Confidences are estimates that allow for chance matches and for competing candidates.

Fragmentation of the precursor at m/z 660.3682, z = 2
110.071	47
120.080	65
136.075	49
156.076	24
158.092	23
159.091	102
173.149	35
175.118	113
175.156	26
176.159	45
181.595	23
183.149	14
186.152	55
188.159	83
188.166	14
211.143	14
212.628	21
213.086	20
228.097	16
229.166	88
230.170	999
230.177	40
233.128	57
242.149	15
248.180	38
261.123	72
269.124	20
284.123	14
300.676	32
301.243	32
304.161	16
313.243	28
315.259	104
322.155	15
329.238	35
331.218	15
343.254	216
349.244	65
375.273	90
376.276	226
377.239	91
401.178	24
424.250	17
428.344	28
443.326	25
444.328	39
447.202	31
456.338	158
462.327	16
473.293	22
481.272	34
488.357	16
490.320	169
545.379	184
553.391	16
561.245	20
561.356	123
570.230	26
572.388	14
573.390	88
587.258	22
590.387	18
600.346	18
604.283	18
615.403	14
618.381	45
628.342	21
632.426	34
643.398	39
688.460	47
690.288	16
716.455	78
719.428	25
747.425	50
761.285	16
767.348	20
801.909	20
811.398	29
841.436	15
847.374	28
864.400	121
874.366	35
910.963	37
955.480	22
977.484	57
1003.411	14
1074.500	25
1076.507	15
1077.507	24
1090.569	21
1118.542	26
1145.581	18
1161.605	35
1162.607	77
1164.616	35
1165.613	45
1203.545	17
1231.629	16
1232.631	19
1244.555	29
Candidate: (tmt)-LLPYWNER (confident, 99%)
Elemental formula: C60[13C]4H95N14[15N]O15; Calculated mass: 1318.7237 Da; Backbone bonds with an ion: 6 of 7; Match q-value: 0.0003; Protein match: Phosphoglycerate mutase (BPGM, A0A8D1S775); Residues: 165-172; Taxon: Sus scrofa; Residues the ladder does not order: W5-N6
Explained peaks: 175.118 = y(1), 304.161 = y(2), 604.283 = y(4), 767.348 = y(5), 864.400 = y(6), 977.484 = y(7), 343.254 = b(1), 456.338 = b(2), 553.391 = b(3), 716.455 = b(4), 158.092 = y(1)-NH3, 401.178 = y(3)-NH3, 587.258 = y(4)-NH3, 847.374 = y(6)-NH3, 315.259 = a(1), 428.344 = a(2), 688.460 = a(4), 447.202 = PYW internal, 561.245 = PYWN internal, 690.288 = PYWNE internal, 136.075 = imm Y, 159.091 = imm W, 230.170 = whole tag

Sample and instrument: Source organism: Sus scrofa domesticus. Experimental condition: material: lung tissue; tmt mix: control and hydrogen sulfide inhalation lung samples; fraction: fraction 4. Cleavage enzyme: trypsin. Fragmentation by HCD; spectra measured on Orbitrap Fusion Lumos.